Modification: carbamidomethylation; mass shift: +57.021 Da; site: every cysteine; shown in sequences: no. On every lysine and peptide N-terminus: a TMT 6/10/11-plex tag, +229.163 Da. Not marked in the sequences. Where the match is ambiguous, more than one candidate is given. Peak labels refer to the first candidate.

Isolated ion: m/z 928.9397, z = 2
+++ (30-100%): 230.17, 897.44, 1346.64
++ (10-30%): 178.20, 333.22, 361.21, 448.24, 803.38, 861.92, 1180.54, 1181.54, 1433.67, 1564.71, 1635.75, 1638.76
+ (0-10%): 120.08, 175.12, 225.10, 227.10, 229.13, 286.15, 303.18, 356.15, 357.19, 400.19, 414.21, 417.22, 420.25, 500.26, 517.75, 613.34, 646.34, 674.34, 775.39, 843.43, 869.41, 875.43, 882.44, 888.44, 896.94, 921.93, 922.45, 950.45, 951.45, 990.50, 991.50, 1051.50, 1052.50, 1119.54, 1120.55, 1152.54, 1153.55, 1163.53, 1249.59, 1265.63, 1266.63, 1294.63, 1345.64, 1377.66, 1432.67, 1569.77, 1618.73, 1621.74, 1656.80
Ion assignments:
175.12	y1
303.18	y2
417.22	y3
361.21	b1
448.24	b2
674.34	b4
803.38	b5
950.45	b6
1051.50	b7
1180.54	b8
286.15	y2-17
400.19	y3-17
500.26	y4-64
613.34	y5-64
843.43	y7-64
990.50	y8-64
1119.54	y9-64
1345.64	y11-64
1432.67	y12-64
333.22	a1
420.25	a2
646.34	a4
775.39	a5
922.45	a6
1152.54	a8
896.94	precursor-64^2+
356.15	internal PEE
120.08	imm. F
230.17	whole tag
951.45	b6 M+1
Candidates, best first:
#1 MSPEEFTEIM[Oxidation]NQR | very strong
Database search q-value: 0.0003 | Taxon: Mus musculus | Order taken from the database: P3-E4, I9-M10

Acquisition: In terms of species, the sample is from Mus musculus. Conditions of this sample: run type: fraction series; material: liver; genotype: Hlcs floxed; time: 24 h fasted; tmt mix: eGFP-injected control and iCre-injected Hlcs liver knockout; fraction: 17. The proteins had been digested by trypsin. Instrument used: Orbitrap Fusion Lumos. Fragmentation used: HCD.